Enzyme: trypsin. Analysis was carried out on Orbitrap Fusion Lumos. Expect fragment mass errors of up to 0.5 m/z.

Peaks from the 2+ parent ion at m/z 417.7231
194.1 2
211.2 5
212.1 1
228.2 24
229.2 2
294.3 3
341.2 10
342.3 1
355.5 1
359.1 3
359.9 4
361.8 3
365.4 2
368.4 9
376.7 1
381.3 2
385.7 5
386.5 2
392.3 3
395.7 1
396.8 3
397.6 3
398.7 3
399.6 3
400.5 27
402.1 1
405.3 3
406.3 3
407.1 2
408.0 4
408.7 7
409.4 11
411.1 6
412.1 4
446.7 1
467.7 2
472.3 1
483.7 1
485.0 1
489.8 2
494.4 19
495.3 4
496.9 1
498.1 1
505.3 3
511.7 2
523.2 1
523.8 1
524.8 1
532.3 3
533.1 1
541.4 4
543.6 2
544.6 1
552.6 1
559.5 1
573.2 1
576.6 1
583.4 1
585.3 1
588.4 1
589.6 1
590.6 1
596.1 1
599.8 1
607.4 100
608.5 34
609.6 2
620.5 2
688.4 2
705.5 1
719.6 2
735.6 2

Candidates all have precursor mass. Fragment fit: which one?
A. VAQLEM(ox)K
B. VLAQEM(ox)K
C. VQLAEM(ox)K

The peptide is VQLAEM(ox)K (C).

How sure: 99%
Ions assigned:
ion	m/z
b2-NH3	211.2
b2	228.2
y2	294.3
b3	341.2
y6^2	368.4
y3-H2O	405.3
y4	494.4
y4 13C	495.3
b5	541.4
y5	607.4
y5 13C	608.5
y6	735.6